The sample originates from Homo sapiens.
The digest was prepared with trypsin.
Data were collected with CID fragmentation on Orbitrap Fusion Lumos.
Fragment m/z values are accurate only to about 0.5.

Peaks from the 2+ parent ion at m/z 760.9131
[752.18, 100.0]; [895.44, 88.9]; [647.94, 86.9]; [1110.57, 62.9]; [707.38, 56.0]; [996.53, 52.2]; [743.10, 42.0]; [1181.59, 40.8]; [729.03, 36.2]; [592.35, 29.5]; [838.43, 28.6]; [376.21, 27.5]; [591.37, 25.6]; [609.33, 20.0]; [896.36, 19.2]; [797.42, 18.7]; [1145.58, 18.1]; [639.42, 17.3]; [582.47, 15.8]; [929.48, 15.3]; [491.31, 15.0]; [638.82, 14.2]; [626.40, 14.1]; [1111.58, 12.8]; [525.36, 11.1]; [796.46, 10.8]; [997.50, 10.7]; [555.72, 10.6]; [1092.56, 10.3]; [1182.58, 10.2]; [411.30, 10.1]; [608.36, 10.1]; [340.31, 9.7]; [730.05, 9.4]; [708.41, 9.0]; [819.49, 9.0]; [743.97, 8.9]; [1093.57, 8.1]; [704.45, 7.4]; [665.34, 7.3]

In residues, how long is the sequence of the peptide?
Number of residues: 12.

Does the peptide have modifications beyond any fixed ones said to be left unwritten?
Yes. To report: a TMT 6/10/11-plex tag on K12.

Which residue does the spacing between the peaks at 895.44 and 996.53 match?
The spacing comes out at 101.09. That corresponds to threonine (T), residue mass 101.05.

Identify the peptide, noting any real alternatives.
ILIANTGMDTDK[TMT6plex]
How sure: very high
Could also be: none

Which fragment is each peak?
ion	m/z
y1	376.21
y2	491.31
y3	592.35
y4	707.38
y5	838.43
y6	895.44
y7	996.53
y8	1110.57
y8++	555.72
y9	1181.59
y9++	591.37
y10++	647.94
y11++	704.45
b3	340.31
b4	411.30
b5	525.36
b6	626.40
b9	929.48
b11	1145.58
y8-H2O	1092.56
y9-H2O++	582.47
b6-H2O	608.36
b6-NH3	609.33
b7-H2O	665.34
b8-H2O	796.46
b8-NH3	797.42
precursor-H2O++	752.18
y4 13C	708.41
y6 13C	896.36
y7 13C	997.50
y8-H2O 13C	1093.57
y8 13C	1111.58
y9 13C	1182.58